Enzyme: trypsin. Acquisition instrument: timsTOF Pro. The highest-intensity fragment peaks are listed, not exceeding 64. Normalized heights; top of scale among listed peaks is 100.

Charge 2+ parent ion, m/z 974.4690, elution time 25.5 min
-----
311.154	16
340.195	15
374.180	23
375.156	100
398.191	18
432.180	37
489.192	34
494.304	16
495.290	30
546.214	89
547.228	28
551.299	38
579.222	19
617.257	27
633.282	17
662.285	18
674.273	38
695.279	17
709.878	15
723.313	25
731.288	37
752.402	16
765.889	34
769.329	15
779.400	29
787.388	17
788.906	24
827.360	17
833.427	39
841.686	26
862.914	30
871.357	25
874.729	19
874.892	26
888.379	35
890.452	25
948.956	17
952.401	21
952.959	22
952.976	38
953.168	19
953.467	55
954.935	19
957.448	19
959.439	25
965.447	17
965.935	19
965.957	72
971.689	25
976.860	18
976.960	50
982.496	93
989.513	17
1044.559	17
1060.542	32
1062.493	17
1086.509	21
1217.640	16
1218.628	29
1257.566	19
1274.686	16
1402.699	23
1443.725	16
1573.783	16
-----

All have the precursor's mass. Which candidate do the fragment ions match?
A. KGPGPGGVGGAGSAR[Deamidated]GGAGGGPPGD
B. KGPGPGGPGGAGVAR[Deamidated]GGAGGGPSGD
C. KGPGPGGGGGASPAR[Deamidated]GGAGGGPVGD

Which one? B, KGPGPGGPGGAGVAR[Deamidated]GGAGGGPSGD.

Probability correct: 90%
Peak identities: 375.156 = y4 | 432.180 = y5 | 489.192 = y6 | 546.214 = y7 | 617.257 = y8 | 674.273 = y9 | 731.288 = y10 | 888.379 = y11 | 340.195 = b4 | 551.299 = b7 | 833.427 = b11 | 890.452 = b12 | 989.513 = b13 | 1060.542 = b14 | 1217.640 = b15 | 1402.699 = b18 | 1573.783 = b21 | 787.388 = b21++ | 871.357 = y11-NH3 | 965.447 = p-H2O++ | 965.957 = p-NH3++